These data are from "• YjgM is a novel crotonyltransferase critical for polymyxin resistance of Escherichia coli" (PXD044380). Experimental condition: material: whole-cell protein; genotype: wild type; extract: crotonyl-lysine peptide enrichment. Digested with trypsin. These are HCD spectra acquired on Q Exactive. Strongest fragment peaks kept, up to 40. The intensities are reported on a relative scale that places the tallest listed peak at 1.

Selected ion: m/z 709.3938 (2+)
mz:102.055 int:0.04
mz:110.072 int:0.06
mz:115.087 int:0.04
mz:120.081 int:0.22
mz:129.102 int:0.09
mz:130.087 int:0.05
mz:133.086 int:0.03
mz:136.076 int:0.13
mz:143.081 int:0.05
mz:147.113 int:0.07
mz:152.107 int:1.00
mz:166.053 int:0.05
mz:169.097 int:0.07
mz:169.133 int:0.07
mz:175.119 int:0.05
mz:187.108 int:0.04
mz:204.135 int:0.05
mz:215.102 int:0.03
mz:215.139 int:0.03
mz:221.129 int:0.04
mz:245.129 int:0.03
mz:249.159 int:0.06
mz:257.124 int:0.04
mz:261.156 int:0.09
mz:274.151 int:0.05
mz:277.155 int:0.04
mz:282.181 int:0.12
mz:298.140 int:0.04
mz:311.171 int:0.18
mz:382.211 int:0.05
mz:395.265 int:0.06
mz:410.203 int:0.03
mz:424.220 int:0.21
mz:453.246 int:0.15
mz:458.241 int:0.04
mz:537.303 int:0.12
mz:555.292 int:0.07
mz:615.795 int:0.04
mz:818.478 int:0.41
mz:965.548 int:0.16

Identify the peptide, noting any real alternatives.
AANK[+68.0262]FPAIIYGGK
P(correct): 99%

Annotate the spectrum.
115.087	a2+
120.081	Imm-F
129.102	y1-H2O+
130.087	y1-NH3+
136.076	Imm-Y
143.081	b2+
147.113	y1+
169.097	internal PA
187.108	y2-NH3+
204.135	y2+
245.129	internal FP
249.159	internal IY-CO
257.124	b3+
261.156	y3+
277.155	internal IY
282.181	internal PAI
311.171	internal NK[+68.0262]
382.211	internal ANK[+68.0262]
395.265	internal PAII
424.220	y4+
453.246	b4+
458.241	internal NK[+68.0262]F
537.303	y5+
555.292	internal NK[+68.0262]FP
818.478	y8+
965.548	y9+

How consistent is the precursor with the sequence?
The mass error is -2.5 ppm, as the calculated m/z is 709.3955.

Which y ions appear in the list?
y1, y2, y3, y4, y5, y8 and y9.